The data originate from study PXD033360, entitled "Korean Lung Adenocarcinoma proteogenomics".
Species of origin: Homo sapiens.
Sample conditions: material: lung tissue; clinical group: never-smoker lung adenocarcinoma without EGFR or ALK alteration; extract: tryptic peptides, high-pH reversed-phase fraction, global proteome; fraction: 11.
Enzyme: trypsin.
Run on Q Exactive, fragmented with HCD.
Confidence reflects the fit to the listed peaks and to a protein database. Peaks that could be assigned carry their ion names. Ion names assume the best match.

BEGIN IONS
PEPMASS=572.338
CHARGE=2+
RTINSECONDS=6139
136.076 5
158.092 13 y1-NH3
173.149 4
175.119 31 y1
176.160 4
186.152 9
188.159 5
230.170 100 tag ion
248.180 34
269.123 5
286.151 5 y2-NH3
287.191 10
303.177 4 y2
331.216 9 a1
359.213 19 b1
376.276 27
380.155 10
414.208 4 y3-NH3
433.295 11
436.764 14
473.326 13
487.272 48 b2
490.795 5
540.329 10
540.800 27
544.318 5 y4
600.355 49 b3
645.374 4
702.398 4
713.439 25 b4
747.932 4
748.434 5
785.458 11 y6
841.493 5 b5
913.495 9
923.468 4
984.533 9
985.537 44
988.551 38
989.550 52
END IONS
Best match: [+229.1629]-EQILQQR (confidence 0.99)
PTMs: a TMT 6/10/11-plex tag on the N-terminus
Elemental formula: C46[13C]4H87N14[15N]O15
Monoisotopic mass: 1142.6611 Da
Bonds covered: 6 of 6
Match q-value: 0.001
Measured neutral mass: 1142.661 Da
Residues the ladder does not order: none